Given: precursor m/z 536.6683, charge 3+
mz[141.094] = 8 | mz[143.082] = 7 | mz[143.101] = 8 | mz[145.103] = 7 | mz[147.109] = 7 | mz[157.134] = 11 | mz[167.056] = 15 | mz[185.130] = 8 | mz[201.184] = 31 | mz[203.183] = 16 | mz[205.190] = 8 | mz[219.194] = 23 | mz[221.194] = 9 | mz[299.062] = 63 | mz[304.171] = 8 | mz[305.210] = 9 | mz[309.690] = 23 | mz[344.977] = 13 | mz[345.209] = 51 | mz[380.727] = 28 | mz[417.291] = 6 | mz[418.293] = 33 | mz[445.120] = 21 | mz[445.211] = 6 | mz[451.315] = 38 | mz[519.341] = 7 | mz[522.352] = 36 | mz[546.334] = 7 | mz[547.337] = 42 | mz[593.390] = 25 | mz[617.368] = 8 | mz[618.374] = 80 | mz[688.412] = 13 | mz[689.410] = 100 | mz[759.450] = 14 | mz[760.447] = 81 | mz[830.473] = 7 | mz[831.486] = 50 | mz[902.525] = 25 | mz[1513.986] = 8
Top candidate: (itraq8)-LEAAAAALAAK(itraq8) (very strong, 99%)
Modifications: an iTRAQ 8-plex tag on the N-terminus and an iTRAQ 8-plex tag on K11 | Theoretical neutral mass: 1606.9868 Da | Precursor mass error: -2.3 ppm | Matched intensity: 57% | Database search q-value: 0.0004 | Stretches of unproven order: none
Assignments: 143.082: int AA, 157.134: int AL-CO, 185.130: int AL, 305.210: tag ion, 418.293: b1+, 451.315: y1+, 519.341: a2+, 522.352: y2+, 547.337: b2+, 593.390: y3+, 618.374: b3+, 689.410: b4+, 760.447: b5+, 831.486: b6+, 902.525: b7+

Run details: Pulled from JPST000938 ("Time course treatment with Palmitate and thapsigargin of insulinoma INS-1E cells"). The sample derives from Rattus rattus. Sample details: material: INS-1E insulinoma cells; strain: INS-1E. The protease used was trypsin. Note that the data were acquired on LTQ Orbitrap Velos with HCD fragmentation.